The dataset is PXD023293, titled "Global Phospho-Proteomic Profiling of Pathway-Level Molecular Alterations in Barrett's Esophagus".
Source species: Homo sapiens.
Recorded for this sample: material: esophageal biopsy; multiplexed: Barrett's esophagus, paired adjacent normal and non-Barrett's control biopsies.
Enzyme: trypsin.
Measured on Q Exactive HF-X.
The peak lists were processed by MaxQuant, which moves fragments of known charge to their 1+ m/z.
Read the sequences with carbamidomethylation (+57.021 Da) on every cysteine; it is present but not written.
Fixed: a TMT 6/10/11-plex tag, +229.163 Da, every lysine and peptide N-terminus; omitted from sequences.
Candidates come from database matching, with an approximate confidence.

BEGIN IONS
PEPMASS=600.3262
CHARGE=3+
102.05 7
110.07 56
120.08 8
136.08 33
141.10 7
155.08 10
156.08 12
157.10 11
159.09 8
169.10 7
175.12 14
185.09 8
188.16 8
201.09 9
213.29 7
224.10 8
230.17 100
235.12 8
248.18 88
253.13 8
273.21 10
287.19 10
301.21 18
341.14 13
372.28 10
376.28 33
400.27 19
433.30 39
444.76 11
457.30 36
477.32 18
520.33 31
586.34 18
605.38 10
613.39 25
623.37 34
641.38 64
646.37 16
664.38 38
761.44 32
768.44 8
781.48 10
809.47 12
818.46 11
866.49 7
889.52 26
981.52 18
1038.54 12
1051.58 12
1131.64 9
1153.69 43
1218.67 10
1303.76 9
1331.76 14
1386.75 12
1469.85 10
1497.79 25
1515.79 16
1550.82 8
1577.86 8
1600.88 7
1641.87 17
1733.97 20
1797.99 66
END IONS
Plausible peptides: {"GLGPSPAGDGPSGSGK": "very high, 99%"}
Elemental formula: C71[13C]8H129N19[15N]2O26; Monoisotopic mass: 1797.9627 Da; Mass error: -3.3 ppm; Explained intensity: 44%; Backbone bonds with an ion: 12 of 15; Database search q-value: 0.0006; Protein: Bcl2-associated agonist of cell death (BAD, Q92934); Residues: 21-36; Taxon: Homo sapiens; Precursor neutral mass: 1797.957 Da; Residues whose order the peaks leave open: P4-S5, P6-A7, S12-G13
Identified fragments:
230.17  tag ion
287.19  b1
341.14  int(PAGD)
372.28  a2
376.28  y1
400.27  b2
433.30  y2
457.30  b3
520.33  y3
613.39  a5
623.37  b5-H2O
641.38  b5
646.37  y5-H2O
664.38  y5
761.44  y6
781.48  a7
809.47  b7
818.46  y7
866.49  b8
981.52  b9
1038.54  b10